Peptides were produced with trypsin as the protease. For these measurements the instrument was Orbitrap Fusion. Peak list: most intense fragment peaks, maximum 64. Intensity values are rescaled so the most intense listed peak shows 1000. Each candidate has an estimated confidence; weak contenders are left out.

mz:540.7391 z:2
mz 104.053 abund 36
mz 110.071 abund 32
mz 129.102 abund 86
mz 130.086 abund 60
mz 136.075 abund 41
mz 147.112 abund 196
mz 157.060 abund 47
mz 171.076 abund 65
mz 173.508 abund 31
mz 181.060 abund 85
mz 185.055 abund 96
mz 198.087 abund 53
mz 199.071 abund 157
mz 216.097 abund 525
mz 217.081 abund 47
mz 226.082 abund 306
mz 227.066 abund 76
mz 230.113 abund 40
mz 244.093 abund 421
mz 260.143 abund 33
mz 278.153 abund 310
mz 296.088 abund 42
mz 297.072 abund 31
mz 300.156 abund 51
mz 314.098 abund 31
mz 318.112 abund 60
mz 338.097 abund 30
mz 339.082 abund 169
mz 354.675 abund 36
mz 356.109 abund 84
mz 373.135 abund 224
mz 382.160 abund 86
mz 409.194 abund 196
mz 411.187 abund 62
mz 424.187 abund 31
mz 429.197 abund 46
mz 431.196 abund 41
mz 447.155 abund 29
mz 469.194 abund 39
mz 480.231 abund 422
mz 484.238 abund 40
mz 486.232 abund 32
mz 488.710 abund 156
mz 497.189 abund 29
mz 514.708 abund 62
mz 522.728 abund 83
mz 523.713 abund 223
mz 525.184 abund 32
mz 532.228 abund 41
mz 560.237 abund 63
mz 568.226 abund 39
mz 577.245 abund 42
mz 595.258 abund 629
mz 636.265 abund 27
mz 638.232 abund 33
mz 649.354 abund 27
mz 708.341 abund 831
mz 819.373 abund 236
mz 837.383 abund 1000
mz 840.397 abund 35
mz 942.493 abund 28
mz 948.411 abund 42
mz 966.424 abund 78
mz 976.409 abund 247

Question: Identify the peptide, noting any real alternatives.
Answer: NEELDAMMK, secure

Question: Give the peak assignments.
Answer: y_1+ +K (147.112), y_2+ +M (278.153), y_3+ +M (409.194), y_4+ +A (480.231), y_5+ +D (595.258), y_6+ +L (708.341), y_6++ (354.675), y_7+ +E (837.383), y_8+ +E (966.424), b_2+ +NE (244.093), b_3+ +E (373.135), y_1-H2O+ (129.102), y_1-NH3+ (130.086), y_2-H2O+ (260.143), y_5-H2O+ (577.245), y_7-H2O+ (819.373), y_8-H2O+ (948.411), b_2-H2O+ (226.082), b_2-NH3+ (227.066), b_3-NH3+ (356.109), b_4-NH3+ (469.194), a_2+ (216.097), parent-NH3++ (532.228), int LDA (300.156), int DAM (318.112), int ELDA (429.197), int LDAM (431.196), immonium M (104.053)

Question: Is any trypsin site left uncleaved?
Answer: No.

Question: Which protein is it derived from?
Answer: Myosin light chain 11 (MYL11, A0A5G2RLS9), residues 104 to 112; the same sequence is also encoded elsewhere (other genes: 2).

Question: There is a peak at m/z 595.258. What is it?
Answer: m/z: 595.258 | Ion: y_5+ | Description: the last 5 residues (DAMMK), charge 1+